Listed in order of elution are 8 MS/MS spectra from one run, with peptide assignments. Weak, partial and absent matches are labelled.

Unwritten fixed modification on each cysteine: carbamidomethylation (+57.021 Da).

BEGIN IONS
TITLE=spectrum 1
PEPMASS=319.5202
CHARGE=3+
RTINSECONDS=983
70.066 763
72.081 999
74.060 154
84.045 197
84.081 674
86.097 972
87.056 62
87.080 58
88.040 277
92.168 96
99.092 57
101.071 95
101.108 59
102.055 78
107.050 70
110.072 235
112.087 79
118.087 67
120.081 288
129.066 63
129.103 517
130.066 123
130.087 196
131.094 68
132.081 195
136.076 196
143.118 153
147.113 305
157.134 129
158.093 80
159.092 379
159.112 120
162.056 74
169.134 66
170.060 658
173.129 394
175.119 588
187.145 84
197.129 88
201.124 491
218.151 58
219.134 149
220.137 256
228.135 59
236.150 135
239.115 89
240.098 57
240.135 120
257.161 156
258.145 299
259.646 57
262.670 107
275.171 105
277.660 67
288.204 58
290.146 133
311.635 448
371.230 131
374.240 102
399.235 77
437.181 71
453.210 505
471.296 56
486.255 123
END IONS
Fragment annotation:
70.066  imm. P
74.060  y1++
84.045  imm. E-H2O
84.081  imm. K-NH3
86.097  imm. L/I
87.056  imm. N
88.040  imm. D
101.108  imm. K
102.055  a1
129.103  y1-H2O
130.087  y1-NH3
147.113  y1
236.150  y4++
240.135  b2-H2O
258.145  b2
371.230  b3
471.296  y4
486.255  b4
Candidates: {"EKLDNLPK": 0.40, "ILPDSGGVAK": 0.10, "something unlisted": 0.50}

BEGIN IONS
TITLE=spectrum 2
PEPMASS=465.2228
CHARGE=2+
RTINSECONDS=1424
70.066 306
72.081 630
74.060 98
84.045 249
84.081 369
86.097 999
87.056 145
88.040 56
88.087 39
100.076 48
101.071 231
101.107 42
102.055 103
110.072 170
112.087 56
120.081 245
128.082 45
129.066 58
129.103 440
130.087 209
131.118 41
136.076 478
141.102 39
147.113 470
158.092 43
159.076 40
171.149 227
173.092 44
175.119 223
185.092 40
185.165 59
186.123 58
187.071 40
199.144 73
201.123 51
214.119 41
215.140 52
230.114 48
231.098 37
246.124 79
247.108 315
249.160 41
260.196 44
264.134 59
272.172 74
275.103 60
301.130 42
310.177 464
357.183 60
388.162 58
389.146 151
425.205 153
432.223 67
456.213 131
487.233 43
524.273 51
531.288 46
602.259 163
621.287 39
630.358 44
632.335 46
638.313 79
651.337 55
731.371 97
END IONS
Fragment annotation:
72.081  imm. V
84.045  imm. Q-NH3
84.081  imm. K-NH3
87.056  imm. N
88.040  imm. D
101.071  a1
101.107  imm. K
129.103  y1-H2O
130.087  y1-NH3
136.076  imm. Y
147.113  y1
264.134  a2
275.103  b2-NH3
310.177  y2
388.162  b3-H2O
389.146  b3-NH3
425.205  y3
456.213  prec-H2O++
487.233  b4-H2O
524.273  y4
602.259  b5-H2O
621.287  y5-NH3
638.313  y5
Candidates: {"QYNVDYK": 0.99}
Calculated mass: 928.4290 Da

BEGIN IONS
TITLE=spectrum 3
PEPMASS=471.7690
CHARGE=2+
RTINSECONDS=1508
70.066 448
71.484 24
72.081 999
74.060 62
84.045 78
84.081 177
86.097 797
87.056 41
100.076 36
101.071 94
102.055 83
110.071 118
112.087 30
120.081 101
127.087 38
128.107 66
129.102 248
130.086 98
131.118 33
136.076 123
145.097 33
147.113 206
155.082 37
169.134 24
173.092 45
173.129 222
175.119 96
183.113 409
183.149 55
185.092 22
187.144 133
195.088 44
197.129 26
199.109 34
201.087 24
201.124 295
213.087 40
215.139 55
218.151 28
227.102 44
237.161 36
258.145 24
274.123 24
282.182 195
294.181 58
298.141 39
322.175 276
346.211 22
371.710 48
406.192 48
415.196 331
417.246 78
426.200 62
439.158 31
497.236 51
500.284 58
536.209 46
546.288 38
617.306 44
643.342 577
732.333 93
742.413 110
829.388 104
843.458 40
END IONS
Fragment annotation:
70.066  imm. P
72.081  imm. V
74.060  imm. T
84.045  imm. E-H2O
84.081  imm. K-NH3
101.071  imm. Q
102.055  imm. E
129.102  y1-H2O
130.086  y1-NH3
147.113  y1
169.134  int(VP-CO)
173.092  int(EA-CO)
173.129  a2
183.113  b2-H2O
197.129  int(VP)
199.109  int(PE-CO)
201.087  int(EA)
201.124  b2
218.151  y2
227.102  int(PE)
282.182  b3-H2O
298.141  int(PEA)
322.175  y6++
346.211  y3
371.710  y7++
417.246  y4
426.200  int(PEAQ)
497.236  int(PEAQA)
546.288  y5
643.342  y6
742.413  y7
843.458  y8
Candidates: {"VTVPEAQAK": 0.99}
Calculated mass: 941.5182 Da

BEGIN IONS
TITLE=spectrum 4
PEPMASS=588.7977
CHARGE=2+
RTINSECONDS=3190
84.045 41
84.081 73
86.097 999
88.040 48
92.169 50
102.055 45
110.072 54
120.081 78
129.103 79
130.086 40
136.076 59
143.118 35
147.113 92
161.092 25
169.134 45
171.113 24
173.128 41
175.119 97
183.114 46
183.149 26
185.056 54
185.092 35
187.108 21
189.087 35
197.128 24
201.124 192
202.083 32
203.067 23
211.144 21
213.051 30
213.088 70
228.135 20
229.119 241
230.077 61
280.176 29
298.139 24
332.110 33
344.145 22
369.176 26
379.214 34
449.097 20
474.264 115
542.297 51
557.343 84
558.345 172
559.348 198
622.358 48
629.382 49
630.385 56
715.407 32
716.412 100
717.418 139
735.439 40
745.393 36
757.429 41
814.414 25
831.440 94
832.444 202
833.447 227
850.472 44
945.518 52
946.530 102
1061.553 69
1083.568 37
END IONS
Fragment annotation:
84.081  imm. K-NH3
86.097  imm. L/I
88.040  a1
120.081  imm. F
129.103  y1-H2O
130.086  y1-NH3
143.118  int(LG-CO)
147.113  y1
171.113  int(LG)
185.092  int(PD-CO)
201.124  int(DL-CO)
202.083  a2
213.051  b2-NH3
213.088  int(PD)
229.119  int(DL)
230.077  b2
474.264  y9++
622.358  y6
717.418  y7-H2O
735.439  y7
832.444  y8-H2O
833.447  y8-NH3
850.472  y8
1061.553  y10
Candidates: {"DNPDLGTAFVK": 0.99}
Calculated mass: 1175.5823 Da

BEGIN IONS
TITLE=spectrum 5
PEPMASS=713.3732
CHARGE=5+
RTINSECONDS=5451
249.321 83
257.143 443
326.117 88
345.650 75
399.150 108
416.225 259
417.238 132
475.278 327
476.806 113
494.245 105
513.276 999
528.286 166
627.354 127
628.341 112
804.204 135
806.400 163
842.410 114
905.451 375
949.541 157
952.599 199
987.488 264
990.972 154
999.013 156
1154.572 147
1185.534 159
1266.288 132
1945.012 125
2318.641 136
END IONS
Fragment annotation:
257.143  y5++
416.225  y4
513.276  y5
528.286  b6
627.354  b7
905.451  y18++
1154.572  y12
Candidates: {"TAGAQVVLTDQELQLWPSDLDKPSASEGLPPGSR": 0.60, "something unlisted": 0.40}

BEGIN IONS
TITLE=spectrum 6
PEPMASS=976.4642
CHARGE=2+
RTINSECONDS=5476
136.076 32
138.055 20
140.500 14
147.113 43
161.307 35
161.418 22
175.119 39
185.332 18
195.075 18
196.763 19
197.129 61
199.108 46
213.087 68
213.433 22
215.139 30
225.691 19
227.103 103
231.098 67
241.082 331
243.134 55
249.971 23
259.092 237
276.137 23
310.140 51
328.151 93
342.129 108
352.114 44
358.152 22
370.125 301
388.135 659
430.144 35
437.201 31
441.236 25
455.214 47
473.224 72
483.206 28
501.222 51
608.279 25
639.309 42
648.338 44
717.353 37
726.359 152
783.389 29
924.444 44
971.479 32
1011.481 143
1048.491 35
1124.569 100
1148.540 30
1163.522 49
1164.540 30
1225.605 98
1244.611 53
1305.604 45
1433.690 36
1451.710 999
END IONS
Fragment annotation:
147.113  y1
197.129  int(TI-H2O)
199.108  int(PE-CO)
215.139  int(TI)
227.103  int(PE)
231.098  a2
241.082  b2-H2O
243.134  int(EI)
259.092  b2
310.140  int(PET-H2O)
328.151  int(PET)
370.125  b3-H2O
388.135  b3
441.236  int(IPET)
473.224  a4
483.206  b4-H2O
501.222  b4
648.338  y6
717.353  y13-H2O++
726.359  y13++
924.444  y8
1011.481  y9
1124.569  y10
1225.605  y11
1433.690  y13-H2O
1451.710  y13
Candidates: {"EEEIPETISFEMLDAAK": 0.99}
Calculated mass: 1950.9132 Da

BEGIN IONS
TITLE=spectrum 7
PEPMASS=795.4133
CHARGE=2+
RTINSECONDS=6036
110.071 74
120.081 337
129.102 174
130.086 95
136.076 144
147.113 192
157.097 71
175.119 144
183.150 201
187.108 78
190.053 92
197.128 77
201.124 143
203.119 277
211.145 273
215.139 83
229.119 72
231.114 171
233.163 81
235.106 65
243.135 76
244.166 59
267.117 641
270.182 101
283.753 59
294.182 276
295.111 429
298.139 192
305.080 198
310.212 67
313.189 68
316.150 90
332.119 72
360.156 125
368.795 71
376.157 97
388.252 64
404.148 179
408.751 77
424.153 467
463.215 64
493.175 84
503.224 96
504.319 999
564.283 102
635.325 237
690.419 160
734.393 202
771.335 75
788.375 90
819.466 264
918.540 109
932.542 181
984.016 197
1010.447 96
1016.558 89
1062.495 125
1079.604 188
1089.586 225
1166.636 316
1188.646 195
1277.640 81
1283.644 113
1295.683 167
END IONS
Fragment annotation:
120.081  imm. F
129.102  y1-H2O
130.086  y1-NH3
147.113  y1
183.150  int(PL-CO)
187.108  int(SV)
197.128  int(VP)
211.145  int(PL)
215.139  int(IE-CO)
231.114  b2-CH4SO
235.106  int(SF)
243.135  int(IE)
267.117  a2
294.182  y2
295.111  b2
298.139  int(ESV-H2O)
310.212  int(VPL)
316.150  int(ESV)
360.156  b3-CH4SO
424.153  b3
493.175  b4-H2O
504.319  y4
690.419  y6
771.335  b6
819.466  y7
932.542  y8
1079.604  y9
1166.636  y10
1295.683  y11
Candidates: {"M(+15.99)FESFIESVPLFK": 0.90}
Calculated mass: 1588.7847 Da

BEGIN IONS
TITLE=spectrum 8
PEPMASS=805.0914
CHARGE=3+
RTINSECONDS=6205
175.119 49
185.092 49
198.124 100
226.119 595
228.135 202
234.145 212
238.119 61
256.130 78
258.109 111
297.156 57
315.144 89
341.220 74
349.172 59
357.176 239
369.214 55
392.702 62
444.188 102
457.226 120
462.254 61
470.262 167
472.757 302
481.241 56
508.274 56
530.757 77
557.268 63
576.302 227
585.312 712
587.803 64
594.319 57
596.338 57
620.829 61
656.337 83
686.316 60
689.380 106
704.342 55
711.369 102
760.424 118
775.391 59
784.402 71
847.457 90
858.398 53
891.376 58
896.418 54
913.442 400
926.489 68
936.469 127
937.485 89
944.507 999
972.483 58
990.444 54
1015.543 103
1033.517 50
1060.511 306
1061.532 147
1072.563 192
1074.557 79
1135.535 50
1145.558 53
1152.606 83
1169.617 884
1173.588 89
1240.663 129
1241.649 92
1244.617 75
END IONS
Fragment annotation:
185.092  int(PS)
226.119  int(APG)
228.135  b2
234.145  y2
238.119  int(APS-H2O)
256.130  int(APS)
258.109  int(QE)
297.156  int(APGA)
315.144  int(WQ)
341.220  int(INL)
349.172  y3
357.176  b3
369.214  int(PSAI)
444.188  int(WQE)
462.254  y4
470.262  b4
472.757  y9++
481.241  int(PGAPSA)
508.274  y10++
557.268  int(QEIW)
576.302  y5
585.312  y12++
596.338  int(PSAINL)
620.829  y13++
656.337  b5
689.380  y6
760.424  y7
784.402  b6
847.457  y8
896.418  b7-NH3
913.442  b7
926.489  y9-H2O
944.507  y9
1015.543  y10
1060.511  b8
1072.563  y11
1152.606  y12-NH3
1169.617  y12
1173.588  b9
1240.663  y13
1244.617  b10
Candidates: {"VQEIWQEFLAPGAPSAINLDSK": 0.99}
Calculated mass: 2412.2325 Da

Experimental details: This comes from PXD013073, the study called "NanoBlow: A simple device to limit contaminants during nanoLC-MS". Sampled organism(s): Mus musculus. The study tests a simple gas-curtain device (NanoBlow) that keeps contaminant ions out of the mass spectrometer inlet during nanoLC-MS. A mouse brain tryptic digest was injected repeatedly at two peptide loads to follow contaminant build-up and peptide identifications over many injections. The sample: material: brain tryptic digest; dose: 100 ng peptide injected. enzyme=trypsin. Note that the data were acquired on Q Exactive with HCD fragmentation.